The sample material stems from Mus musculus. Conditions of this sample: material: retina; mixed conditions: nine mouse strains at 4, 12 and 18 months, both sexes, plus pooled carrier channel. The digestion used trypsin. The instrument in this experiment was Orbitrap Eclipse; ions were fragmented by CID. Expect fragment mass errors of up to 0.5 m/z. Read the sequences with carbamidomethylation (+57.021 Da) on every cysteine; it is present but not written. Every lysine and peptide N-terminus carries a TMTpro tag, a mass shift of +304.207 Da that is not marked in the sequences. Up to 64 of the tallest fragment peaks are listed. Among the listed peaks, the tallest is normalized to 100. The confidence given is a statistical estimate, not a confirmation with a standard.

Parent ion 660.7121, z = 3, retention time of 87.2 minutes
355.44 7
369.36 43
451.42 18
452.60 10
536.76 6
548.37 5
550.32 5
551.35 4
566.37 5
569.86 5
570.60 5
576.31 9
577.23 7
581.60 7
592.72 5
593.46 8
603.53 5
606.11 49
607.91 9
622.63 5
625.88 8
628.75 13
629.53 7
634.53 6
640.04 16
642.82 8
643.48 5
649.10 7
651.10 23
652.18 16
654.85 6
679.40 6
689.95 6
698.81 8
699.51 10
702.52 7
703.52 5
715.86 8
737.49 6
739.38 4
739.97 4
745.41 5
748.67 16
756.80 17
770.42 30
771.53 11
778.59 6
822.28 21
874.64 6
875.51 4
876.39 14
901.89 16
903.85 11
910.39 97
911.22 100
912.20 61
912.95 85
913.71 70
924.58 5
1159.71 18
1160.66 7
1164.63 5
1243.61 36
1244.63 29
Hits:
* KPGGFDVSVFYR | 95%
Modifications: only the fixed ones; Intensity explained: 26%; Bonds covered: 7 of 11; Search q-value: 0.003; Organism: Mus musculus
Assigned peaks: y(6) (770.42) | y(11) (1243.61) | b(1) (737.49) | b(1)(2+) (369.36) | b(5)(2+) (548.37) | b(6)(2+) (606.11) | b(8)(2+) (698.81) | b(9)(2+) (748.67) | b(10)(2+) (822.28) | b(11)(2+) (903.85) | y(4)-18 (566.37) | b(3)-17 (874.64) | y(6)+i (771.53) | b(3)-17+i (875.51) | y(11)+i (1244.63)